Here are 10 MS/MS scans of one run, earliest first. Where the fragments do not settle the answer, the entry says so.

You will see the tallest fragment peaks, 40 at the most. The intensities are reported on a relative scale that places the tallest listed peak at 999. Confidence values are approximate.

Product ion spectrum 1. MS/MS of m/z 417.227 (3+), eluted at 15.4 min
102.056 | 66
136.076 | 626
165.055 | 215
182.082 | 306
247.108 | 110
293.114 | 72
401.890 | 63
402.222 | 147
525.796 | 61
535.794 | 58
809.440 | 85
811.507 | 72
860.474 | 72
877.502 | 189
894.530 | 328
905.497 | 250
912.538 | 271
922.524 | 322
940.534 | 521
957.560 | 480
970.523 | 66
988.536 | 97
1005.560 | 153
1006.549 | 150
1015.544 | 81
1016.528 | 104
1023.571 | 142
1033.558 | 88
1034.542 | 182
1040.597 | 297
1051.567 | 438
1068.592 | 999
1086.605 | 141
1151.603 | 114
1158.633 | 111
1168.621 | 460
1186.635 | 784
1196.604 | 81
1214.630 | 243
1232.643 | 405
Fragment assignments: no assignments
Assignment: unassigned
Measured neutral mass: 1248.659 Da

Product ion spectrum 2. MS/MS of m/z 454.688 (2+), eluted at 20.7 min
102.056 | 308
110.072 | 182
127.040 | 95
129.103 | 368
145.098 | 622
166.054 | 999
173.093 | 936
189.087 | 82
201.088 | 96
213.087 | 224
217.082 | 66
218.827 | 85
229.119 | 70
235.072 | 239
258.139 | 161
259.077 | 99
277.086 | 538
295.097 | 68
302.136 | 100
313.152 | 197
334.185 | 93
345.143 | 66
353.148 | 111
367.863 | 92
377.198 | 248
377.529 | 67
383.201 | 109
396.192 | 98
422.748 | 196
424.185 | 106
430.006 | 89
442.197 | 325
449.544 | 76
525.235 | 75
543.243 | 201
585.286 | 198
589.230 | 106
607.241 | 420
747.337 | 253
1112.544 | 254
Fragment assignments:
102.056	Imm-E
166.054	y1
213.087	b2-H2O
277.086	y2-H2O
295.097	y2
302.136	b3
313.152	int GSAP
345.143	int EAGS
543.243	y6-CH4SO
589.230	y6-H2O
607.241	y6
Assignment: TEAGSAPEM[Oxidation]
Match probability: 60%
Alternatives: KPSGEDEM[Oxidation] (5%)
Different peptides fit this precursor.
Measured neutral mass: 907.361 Da

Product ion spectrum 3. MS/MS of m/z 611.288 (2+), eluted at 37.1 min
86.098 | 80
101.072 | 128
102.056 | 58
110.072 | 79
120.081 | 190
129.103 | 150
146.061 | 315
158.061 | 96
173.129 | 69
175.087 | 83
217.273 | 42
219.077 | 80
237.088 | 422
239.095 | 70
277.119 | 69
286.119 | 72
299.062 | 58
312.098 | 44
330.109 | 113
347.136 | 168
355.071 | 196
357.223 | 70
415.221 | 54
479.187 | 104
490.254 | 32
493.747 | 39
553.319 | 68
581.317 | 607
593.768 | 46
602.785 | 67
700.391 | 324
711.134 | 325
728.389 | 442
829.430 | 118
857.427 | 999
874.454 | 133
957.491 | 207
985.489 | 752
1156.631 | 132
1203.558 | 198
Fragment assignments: no assignments
Assignment: unknown
Measured neutral mass: 1220.561 Da

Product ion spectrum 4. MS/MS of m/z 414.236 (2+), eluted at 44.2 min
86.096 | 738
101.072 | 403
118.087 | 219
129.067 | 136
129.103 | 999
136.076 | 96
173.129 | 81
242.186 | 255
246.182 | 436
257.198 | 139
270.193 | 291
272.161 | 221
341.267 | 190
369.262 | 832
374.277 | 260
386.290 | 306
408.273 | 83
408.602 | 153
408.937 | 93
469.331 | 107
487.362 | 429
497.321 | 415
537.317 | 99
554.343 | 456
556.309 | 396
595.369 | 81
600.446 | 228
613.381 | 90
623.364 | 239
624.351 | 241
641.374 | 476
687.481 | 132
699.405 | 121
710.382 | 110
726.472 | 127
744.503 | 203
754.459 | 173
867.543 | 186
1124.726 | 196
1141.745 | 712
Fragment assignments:
86.096	Imm-L/I
101.072	a2
118.087	y1
129.067	b2
272.161	y3
556.309	b6
699.405	y7
710.382	b8
Assignment: GAAKDLPGV
Match probability: 50%
Measured neutral mass: 826.457 Da
Probably mixed in: RLVQGSILKKV [z=3] - y2 246.182, b2 270.193, b3 369.262, y3 374.277, y4 487.362, b4 497.321, b5 554.343, y5 600.446, b6 641.374, y6 687.481, y7 744.503, b7 754.459, b8 867.543

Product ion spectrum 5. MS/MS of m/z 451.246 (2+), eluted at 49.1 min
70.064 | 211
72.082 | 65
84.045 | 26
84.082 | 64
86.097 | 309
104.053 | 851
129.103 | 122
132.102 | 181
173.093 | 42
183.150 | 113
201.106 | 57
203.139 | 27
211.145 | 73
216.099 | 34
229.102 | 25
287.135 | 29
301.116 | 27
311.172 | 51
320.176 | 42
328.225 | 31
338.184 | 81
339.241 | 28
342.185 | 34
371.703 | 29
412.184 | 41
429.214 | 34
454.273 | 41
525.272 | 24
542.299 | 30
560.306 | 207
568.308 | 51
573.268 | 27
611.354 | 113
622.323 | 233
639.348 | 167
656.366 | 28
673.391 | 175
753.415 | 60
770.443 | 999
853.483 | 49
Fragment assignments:
70.064	Imm-P
84.082	Imm-K-NH3
86.097	Imm-L/I
104.053	Imm-M
132.102	y1
183.150	int PI-CO
201.106	a2
203.139	y2
211.145	int PI
229.102	b2
301.116	int DNA
339.241	int PIK
342.185	b3
429.214	int KDNA
542.299	y5-H2O
560.306	y5
568.308	int PIKDN
639.348	int PIKDNA
656.366	y6-NH3
673.391	y6
753.415	y7-NH3
770.443	y7
Assignment: MPIKDNAL
Match probability: 85%
Calculated monoisotopic mass: 900.4739 Da; Bond coverage: 5 of 7; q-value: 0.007; From protein: Ligand-dependent nuclear receptor-interacting factor 1 (LRIF1, Q5T3J3); Measured neutral mass: 900.477 Da; Residues whose order the peaks leave open: K4-N6

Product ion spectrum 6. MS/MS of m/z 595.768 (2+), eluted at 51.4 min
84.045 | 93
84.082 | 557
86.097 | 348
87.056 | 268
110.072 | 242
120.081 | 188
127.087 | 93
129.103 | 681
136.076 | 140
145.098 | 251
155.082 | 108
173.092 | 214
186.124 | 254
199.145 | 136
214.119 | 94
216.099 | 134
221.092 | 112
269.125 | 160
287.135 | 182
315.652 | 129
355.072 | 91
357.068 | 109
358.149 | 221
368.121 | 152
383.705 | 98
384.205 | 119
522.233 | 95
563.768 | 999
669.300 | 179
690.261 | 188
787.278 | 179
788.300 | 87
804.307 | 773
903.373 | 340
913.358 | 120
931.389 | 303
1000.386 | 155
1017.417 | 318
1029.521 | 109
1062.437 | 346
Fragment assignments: no assignments
Assignment: no peptide assigned
Measured neutral mass: 1189.521 Da

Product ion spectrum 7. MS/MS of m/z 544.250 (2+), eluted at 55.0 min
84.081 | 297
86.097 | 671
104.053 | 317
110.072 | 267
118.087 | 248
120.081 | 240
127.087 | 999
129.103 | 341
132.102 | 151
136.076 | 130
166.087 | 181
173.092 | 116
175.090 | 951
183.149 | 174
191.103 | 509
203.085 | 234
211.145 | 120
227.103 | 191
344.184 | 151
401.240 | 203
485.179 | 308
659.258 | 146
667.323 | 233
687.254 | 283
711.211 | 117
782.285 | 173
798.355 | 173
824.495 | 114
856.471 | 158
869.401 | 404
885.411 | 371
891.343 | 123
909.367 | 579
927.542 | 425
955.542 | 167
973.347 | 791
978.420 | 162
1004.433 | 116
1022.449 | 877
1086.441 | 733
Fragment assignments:
86.097	Imm-L/I
104.053	Imm-M
110.072	Imm-H
173.092	y2-H2O
191.103	y2
401.240	y4
687.254	b6
Assignment: TMDCVHPLTA
Match probability: 25%
Measured neutral mass: 1086.485 Da

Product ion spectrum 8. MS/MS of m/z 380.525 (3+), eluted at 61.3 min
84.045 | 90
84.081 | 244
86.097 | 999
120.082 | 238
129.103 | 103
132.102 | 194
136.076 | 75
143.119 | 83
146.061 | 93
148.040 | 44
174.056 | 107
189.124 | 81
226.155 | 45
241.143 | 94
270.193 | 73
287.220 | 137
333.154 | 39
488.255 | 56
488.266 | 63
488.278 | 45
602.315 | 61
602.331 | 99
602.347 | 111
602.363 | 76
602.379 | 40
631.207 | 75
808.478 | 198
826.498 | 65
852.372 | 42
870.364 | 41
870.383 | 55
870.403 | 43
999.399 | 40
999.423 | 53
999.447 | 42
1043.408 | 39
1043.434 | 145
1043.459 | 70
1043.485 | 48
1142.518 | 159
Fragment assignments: no assignments
Assignment: unidentified
Measured neutral mass: 1138.553 Da

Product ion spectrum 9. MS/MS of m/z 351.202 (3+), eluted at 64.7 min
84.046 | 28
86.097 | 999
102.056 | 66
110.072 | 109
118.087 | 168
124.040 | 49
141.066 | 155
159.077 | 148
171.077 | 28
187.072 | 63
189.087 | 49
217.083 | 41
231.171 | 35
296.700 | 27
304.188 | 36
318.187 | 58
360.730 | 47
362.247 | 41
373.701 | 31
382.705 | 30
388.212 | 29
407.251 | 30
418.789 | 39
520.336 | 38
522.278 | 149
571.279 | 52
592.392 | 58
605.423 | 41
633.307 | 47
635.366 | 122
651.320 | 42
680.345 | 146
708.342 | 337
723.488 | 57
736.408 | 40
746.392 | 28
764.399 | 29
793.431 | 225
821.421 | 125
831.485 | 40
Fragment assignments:
84.046	Imm-E-H2O
86.097	Imm-L/I
102.056	Imm-E
110.072	Imm-H
118.087	y1
159.077	a2
187.072	b2
231.171	y2
407.251	int LRH
520.336	int LRHL
522.278	int DLRH
571.279	b5
680.345	a6
708.342	b6
793.431	a7
821.421	b7
Assignment: GEDLRHLIV
Match probability: 85%
Calculated monoisotopic mass: 1050.5822 Da; Bond coverage: 5 of 8; Measured neutral mass: 1050.584 Da; Residues whose order the peaks leave open: G1-E2, D3-R5

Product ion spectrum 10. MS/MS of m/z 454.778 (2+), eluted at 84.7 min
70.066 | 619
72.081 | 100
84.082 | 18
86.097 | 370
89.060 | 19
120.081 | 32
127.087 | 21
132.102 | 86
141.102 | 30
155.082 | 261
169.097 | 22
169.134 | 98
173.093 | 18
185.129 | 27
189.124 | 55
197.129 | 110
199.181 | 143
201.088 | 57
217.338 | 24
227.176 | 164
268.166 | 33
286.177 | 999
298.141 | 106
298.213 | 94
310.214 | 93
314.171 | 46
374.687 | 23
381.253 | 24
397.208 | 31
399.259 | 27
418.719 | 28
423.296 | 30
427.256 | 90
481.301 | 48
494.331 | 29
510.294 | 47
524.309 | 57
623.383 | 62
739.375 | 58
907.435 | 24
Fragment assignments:
70.066	Imm-P
72.081	Imm-V
86.097	Imm-L/I
127.087	int PG-CO
132.102	y1
155.082	int PG
169.134	int PV-CO
173.093	int AE-CO
185.129	int LA
189.124	y2
197.129	int PV
199.181	a2
201.088	int AE
227.176	b2
268.166	y3-H2O
286.177	y3
298.141	int AEP
298.213	b3
314.171	int LAE
397.208	int AEPV
399.259	a4
427.256	b4
524.309	b5
623.383	b6
Assignment: LLAEPVPGI
Match probability: 98%
Calculated monoisotopic mass: 907.5379 Da; Bond coverage: 7 of 8; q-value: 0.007; Measured neutral mass: 907.541 Da; Residues whose order the peaks leave open: none

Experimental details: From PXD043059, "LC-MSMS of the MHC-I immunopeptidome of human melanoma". The sample was taken from Homo sapiens. Conditions of this sample: extract: MHC class I immunoprecipitated peptides. The spectra come from peptides that were not subjected to protease digestion. Spectra were acquired on orbitrap.